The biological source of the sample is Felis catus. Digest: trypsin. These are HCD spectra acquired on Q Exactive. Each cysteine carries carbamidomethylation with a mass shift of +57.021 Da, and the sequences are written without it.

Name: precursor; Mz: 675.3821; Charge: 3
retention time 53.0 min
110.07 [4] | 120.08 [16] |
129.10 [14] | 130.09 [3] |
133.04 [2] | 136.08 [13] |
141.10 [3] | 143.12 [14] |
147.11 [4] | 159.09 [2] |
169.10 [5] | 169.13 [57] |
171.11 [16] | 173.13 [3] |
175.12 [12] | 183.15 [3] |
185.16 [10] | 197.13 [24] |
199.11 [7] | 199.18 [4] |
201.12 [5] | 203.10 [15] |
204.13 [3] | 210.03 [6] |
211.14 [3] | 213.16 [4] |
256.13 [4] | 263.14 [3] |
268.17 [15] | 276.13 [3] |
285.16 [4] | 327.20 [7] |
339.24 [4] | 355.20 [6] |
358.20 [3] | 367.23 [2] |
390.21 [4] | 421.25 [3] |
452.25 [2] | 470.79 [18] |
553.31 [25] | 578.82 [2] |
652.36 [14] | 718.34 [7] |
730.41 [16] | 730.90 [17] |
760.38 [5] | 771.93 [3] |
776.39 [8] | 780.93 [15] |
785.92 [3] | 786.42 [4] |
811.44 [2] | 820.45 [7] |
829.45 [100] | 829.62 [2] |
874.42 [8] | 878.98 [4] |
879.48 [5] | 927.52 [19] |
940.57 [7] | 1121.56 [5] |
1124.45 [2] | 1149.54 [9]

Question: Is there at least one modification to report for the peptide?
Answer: No reportable modification.

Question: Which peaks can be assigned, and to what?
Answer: 120.08 [immonium F], 141.10 [internal-AP-CO], 143.12 [a2], 169.10 [internal-AP], 169.13 [internal-PV-CO], 171.11 [b2], 175.12 [y1], 197.13 [internal-PV], 199.11 [internal-PT], 256.13 [internal-PTG], 268.17 [b3], 339.24 [a4], 355.20 [internal-VPTG], 367.23 [b4], 421.25 [y7^2+], 452.25 [internal-PVPTG], 470.79 [y8^2+], 578.82 [y10^2+], 652.36 [y11^2+], 730.41 [y13^2+], 730.90 [y13^2+ M+1], 771.93 [y14-H2O^2+], 780.93 [y14^2+], 820.45 [y15-H2O^2+], 829.45 [y15^2+], 878.98 [y16^2+], 879.48 [y16^2+ M+1], 927.52 [y17^2+], 940.57 [y8]

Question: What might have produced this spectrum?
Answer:
* VAPVPTGVFTDVPVSNIRR (prob. 0.99)

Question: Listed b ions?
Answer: b2, b3 and b4.

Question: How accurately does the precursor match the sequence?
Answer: The expected m/z is 675.3811, making the error +1.5 ppm.

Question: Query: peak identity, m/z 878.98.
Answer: The peak at m/z 878.98 is the ion y16^2+, which here means the last 16 residues (VPTGVFTDVPVSNIRR), charge 2+.

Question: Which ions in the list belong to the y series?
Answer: y1, y7, y8, y10, y11, y13, y14, y15, y16 and y17.